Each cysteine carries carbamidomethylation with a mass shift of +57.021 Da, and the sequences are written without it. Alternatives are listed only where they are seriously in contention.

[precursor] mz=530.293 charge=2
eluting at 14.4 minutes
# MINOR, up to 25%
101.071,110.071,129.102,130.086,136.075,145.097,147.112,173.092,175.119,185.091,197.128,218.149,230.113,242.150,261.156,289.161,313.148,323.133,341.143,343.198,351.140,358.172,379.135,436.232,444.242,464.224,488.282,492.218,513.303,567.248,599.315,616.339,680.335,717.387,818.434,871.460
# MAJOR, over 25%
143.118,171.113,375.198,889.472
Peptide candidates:
- GLATTQINNK - very high
Modified residues: none
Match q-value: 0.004
Residues the ladder does not order: G1-L2
Explained peaks: 101.07 = Q immonium, 129.10 = y1-H2O, 130.09 = y1-NH3, 143.12 = a2, 145.10 = int. AT-CO, 147.11 = y1, 171.11 = b2, 173.09 = int. AT, 230.11 = int. TQ, 242.15 = b3, 261.16 = y2, 343.20 = b4, 358.17 = y3-NH3, 375.20 = y3, 436.23 = y8-H2O++, 444.24 = b5, 488.28 = y4, 599.32 = y5-NH3, 616.34 = y5, 717.39 = y6, 818.43 = y7, 871.46 = y8-H2O, 889.47 = y8

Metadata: Proteolytic enzyme: trypsin. The spectra were recorded on Q Exactive.